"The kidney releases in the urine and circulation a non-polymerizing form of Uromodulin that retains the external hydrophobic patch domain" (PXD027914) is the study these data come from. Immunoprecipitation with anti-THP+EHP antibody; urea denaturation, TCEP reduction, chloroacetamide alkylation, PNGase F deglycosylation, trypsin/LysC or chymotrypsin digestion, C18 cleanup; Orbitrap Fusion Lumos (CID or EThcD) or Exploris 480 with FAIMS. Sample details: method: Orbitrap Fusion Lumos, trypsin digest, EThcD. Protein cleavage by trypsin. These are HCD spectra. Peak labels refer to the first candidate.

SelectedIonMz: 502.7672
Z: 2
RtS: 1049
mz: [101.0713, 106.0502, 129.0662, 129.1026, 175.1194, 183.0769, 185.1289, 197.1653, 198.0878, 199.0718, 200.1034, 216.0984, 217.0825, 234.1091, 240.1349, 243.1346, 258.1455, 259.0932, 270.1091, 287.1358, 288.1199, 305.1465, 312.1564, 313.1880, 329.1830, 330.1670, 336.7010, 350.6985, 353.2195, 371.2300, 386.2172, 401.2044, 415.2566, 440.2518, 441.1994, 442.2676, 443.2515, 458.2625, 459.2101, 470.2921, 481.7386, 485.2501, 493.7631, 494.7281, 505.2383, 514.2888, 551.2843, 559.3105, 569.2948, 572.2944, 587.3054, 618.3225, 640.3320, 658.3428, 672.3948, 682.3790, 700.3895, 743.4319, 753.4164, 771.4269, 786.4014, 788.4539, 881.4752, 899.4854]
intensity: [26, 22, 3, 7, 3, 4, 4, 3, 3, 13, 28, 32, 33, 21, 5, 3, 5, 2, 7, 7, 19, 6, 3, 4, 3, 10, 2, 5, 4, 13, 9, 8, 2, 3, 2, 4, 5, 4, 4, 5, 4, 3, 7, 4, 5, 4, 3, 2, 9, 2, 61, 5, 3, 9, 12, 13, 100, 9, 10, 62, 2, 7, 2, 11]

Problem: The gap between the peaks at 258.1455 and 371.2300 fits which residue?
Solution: The residue matching the gap of 113.0845 is leucine or isoleucine (L/I), residue mass 113.0841.

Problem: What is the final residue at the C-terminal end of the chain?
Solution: It is serine (S).

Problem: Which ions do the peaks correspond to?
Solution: 101.0713: immonium Q; 106.0502: y1; 185.1289: int. IA; 200.1034: int. AQ; 216.0984: y2-18; 217.0825: y2-17; 234.1091: y2; 240.1349: b2-18; 243.1346: int. EL; 258.1455: b2; 287.1358: y3-18; 288.1199: y3-17; 305.1465: y3; 312.1564: int. ELS-18; 313.1880: int. IAQ; 330.1670: int. ELS; 350.6985: b6^2+; 353.2195: b3-18; 371.2300: b3; 386.2172: b7^2+; 401.2044: y4-17; 440.2518: b4-18; 443.2515: int. LSEI; 458.2625: b4; 459.2101: int. ELSE; 493.7631: precursor-18^2+; 559.3105: a5; 569.2948: b5-18; 587.3054: b5; 672.3948: a6; 682.3790: b6-18; 700.3895: b6; 743.4319: a7; 753.4164: b7-18; 771.4269: b7; 881.4752: b8-18; 899.4854: b8

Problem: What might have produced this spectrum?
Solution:
- KELSEIAQS [99%]